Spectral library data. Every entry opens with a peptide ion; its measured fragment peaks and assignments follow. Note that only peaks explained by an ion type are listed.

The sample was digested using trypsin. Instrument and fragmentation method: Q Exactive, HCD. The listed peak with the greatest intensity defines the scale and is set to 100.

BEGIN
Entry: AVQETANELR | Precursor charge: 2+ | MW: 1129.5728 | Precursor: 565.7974
84.05 ; intensité 17.90 "Imm-E-18"
86.10 ; intensité 100.00 "Imm-L/I"
101.07 ; intensité 47.63 "Imm-Q"
102.06 ; intensité 22.11 "Imm-E"
143.12 ; intensité 96.39 "a2"
171.11 ; intensité 52.10 "b2"
175.12 ; intensité 22.62 "y1"
228.13 ; intensité 12.25 "VQ internal"
240.10 ; intensité 7.82 "QE-18 internal"
258.11 ; intensité 21.44 "QE internal"
288.20 ; intensité 21.46 "y2"
299.17 ; intensité 24.38 "b3"
352.19 ; intensité 12.27 "y6^2"
417.25 ; intensité 8.81 "y3"
428.22 ; intensité 10.07 "b4"
471.74 ; intensité 73.54 "y8-18^2"
531.29 ; intensité 46.53 "y4"
602.33 ; intensité 31.96 "y5"
703.38 ; intensité 66.16 "y6"
814.40 ; intensité 11.92 "y7-18"
832.42 ; intensité 84.52 "y7"
942.47 ; intensité 8.88 "y8-18"
943.45 ; intensité 22.03 "y8-17"
960.48 ; intensité 69.78 "y8"
END
Match confidence: 99%